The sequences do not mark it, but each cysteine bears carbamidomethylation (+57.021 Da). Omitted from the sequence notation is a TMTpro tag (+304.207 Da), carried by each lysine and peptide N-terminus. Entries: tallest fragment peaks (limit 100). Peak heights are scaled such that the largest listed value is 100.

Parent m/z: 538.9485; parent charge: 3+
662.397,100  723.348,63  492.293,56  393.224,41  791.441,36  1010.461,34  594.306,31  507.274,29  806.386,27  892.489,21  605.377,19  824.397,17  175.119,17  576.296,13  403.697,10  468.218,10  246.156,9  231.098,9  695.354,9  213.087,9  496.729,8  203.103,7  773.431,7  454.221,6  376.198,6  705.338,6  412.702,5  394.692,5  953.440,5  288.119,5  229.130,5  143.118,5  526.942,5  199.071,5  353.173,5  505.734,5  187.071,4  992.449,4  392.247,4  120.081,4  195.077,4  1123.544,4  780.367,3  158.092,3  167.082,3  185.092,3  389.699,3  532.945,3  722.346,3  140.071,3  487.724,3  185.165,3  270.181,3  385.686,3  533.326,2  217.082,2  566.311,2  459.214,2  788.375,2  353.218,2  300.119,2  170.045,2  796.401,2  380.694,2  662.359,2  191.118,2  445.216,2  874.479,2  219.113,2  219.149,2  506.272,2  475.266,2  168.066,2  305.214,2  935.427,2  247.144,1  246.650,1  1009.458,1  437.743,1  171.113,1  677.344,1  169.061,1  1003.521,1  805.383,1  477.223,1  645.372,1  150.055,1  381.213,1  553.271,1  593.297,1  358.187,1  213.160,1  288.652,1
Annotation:
662.40: y6
723.35: b4
492.29: y4
393.22: y3
791.44: y7
1010.46: b7
594.31: b3
507.27: b2
806.39: b5-H2O
892.49: y8
605.38: y5
824.40: b5
175.12: y1
576.30: b3-H2O
246.16: y2
231.10: internal ET
695.35: a4
213.09: internal ET-H2O
203.10: internal ET-CO
773.43: y7-H2O
376.20: y3-NH3
705.34: b4-H2O
953.44: b6
288.12: internal TEG
229.13: y2-NH3
143.12: internal GL-CO
199.07: internal SE-H2O
187.07: internal EG
992.45: b7-H2O
392.25: b1
120.08: imm. F
1123.54: b8
158.09: y1-NH3
532.95: precursor-H2O³⁺
185.17: internal LV-CO
270.18: internal GLV
217.08: internal SE
566.31: a3
796.40: a5
191.12: internal FA-CO
874.48: y8-H2O
219.11: internal FA
219.15: internal VF-CO
475.27: y4-NH3
305.21: tag ion
935.43: b6-H2O
247.14: internal VF
246.65: y4²⁺
437.74: y8-H2O²⁺
171.11: internal GL
169.06: internal EG-H2O
1003.52: y9-H2O
645.37: y6-NH3
213.16: internal LV
Candidates, best first:
* SDSETEGLVFAR [very strong]
PTMs: only the fixed ones
Formula: C63[13C]7H112N16[15N]2O25
Calculated monoisotopic mass: 1613.8222 Da
Cleavages seen: 11 of 11
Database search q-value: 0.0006
From protein: Erythrocyte membrane protein band 4.1 like 1 (Epb41l1, E9PV14)
Position in protein: 1325-1336
Taxon: Mus musculus
Order taken from the database: none

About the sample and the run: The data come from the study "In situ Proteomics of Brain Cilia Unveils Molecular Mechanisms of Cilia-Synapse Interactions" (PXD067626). The sample under study is from Mus musculus. The enzyme used for digestion was trypsin. Fragmentation mode: HCD.